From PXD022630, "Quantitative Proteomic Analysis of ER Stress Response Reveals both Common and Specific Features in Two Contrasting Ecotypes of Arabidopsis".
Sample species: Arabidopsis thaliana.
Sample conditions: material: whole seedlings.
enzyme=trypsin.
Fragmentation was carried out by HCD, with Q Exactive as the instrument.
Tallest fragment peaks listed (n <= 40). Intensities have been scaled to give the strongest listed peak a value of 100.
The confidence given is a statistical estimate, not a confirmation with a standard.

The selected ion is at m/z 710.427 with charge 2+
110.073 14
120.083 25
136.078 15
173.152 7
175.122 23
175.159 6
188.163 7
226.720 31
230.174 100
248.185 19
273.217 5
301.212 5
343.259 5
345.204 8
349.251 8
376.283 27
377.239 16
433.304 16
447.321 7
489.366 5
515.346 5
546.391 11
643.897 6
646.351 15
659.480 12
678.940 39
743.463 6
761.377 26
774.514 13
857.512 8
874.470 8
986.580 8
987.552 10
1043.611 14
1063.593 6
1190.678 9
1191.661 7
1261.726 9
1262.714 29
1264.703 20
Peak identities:
376.283: y1 +K(tmt)
433.304: y2 +G
546.391: y3 +L
659.480: y4 +L
774.514: y5 +D
986.580: y7 +PD
1043.611: y8 +G
377.239: b1 +(tmt)-F
646.351: b4 +GPD
761.377: b5 +D
874.470: b6 +L
987.552: b7 +L
349.251: a1
120.083: immonium F
230.174: tag ion
Leading candidate: (tmt)-FGPDDLLGK(tmt) (prob. 99%)
Mods: a TMT 6/10/11-plex tag on the N-terminus and a TMT 6/10/11-plex tag on K9 | Molecular formula: C60[13C]8H108N12[15N]2O18 | Monoisotopic mass: 1418.8175 Da | Share of listed intensity explained: 51% | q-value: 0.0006